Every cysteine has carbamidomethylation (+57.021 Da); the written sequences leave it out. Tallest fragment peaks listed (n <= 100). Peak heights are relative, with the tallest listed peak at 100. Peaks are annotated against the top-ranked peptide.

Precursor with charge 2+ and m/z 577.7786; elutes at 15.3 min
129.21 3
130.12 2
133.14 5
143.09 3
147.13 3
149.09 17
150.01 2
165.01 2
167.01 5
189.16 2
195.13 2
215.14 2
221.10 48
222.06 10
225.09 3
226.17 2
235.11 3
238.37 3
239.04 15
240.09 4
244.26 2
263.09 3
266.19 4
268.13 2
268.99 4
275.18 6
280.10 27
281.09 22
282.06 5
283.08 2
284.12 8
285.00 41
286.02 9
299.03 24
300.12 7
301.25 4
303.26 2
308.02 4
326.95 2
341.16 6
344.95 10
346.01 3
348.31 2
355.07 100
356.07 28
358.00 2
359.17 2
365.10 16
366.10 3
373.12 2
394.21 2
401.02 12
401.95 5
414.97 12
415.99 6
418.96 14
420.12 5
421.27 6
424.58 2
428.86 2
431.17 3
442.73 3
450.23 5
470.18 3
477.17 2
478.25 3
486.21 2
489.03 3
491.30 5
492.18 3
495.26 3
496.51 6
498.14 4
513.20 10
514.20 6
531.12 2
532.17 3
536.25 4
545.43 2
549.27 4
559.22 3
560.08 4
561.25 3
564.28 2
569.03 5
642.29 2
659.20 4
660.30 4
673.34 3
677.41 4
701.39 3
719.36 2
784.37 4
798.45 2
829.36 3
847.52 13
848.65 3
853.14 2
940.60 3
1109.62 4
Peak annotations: 133.14 a(1), 147.13 y(1), 280.10 a(2), 284.12 y(2), 308.02 b(2), 365.10 b(3), 366.10 b(3) M+1, 421.27 y(3), 478.25 b(4), 549.27 y(4), 660.30 y(5)-NH3, 677.41 y(5), 847.52 y(7), 848.65 y(7) M+1
Top hit: CFGIQQHHK (confidence 0.99)
Modifications: only the fixed ones; Theoretical neutral mass: 1153.5451 Da; Precursor mass error: -2.1 ppm; Intensity explained: 15%; Bond coverage: 7 of 8; Source protein: Ankyrin repeat and SOCS box protein 9 (ASB9, Q96DX5); Measured neutral mass: 1153.543 Da

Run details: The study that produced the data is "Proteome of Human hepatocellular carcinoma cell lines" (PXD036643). The sample was prepared from Homo sapiens. Recorded for this sample: run type: fraction series; strain: HCCLM3; material: cultured cells; health: hepatocellular carcinoma; medium: DMEM with 10% fetal bovine serum; extract: whole-cell lysate tryptic peptides, high-pH reversed-phase fractionated; fraction: 4. Protease used: trypsin. Tandem mass spectra were obtained on Q Exactive HF by means of HCD fragmentation. Fragments were measured at unit resolution, so match them within 0.5 m/z.